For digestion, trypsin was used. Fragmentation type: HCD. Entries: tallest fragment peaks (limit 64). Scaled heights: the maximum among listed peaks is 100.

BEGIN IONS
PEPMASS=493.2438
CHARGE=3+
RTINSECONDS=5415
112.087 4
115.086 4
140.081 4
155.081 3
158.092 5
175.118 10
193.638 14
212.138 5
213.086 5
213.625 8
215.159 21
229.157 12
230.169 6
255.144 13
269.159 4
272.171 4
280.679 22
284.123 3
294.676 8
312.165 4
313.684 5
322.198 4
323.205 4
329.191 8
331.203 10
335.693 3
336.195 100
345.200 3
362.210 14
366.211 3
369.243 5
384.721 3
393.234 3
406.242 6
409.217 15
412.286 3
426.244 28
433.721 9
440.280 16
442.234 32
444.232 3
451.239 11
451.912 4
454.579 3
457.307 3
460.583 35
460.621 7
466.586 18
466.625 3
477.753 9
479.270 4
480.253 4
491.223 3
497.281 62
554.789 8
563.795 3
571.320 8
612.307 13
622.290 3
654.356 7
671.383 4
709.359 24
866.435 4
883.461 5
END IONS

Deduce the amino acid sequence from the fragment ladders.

The precursor is at m/z 493.2438, its charge is 3+, and its neutral mass is 1476.710 Da.

y series read C-terminus first; origin at water plus a proton (19.018):
y1 175.118: +156.100 = R
y2 272.171: +97.053 = P
y3 329.191: +57.020 = G
y4 426.244: +97.053 = P
y5 497.281: +71.037 = A
y6 612.307: +115.026 = D
y7 709.359: +97.052 = P
Difference between MH+ and the last y ion: 768.36 = a stretch of undetermined residues

These steps get as far as <768.36>PDAPGPR, leaving the gaps open.

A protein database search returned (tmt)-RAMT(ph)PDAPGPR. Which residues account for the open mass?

768.36: (tmt)-RAMT(ph), 768.356 by calculation
Its calculated mass is 1476.711 Da, and the precursor gives 1476.710.

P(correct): 0.99
Ions assigned:
112.087 Imm-R-NH3
155.081 int. PG
158.092 y1-NH3
175.118 y1
193.638 b1^2+
213.086 int. PD
213.625 y4^2+
229.157 b2^2+
230.169 tag ion
255.144 y2-NH3
272.171 y2
284.123 int. PDA
294.676 b3^2+
312.165 y3-NH3
329.191 y3
336.195 b4-H3PO4^2+
384.721 b5-H3PO4^2+
409.217 y4-NH3
426.244 y4
440.280 b2-NH3
442.234 b6-H3PO4^2+
457.307 b2
460.583 p-H3PO4^3+
477.753 b7-H3PO4^2+
480.253 y5-NH3
491.223 b6^2+
497.281 y5
554.789 b9-H3PO4^2+
571.320 b3-NH3
612.307 y6
671.383 b4-H3PO4
709.359 y7
883.461 b6-H3PO4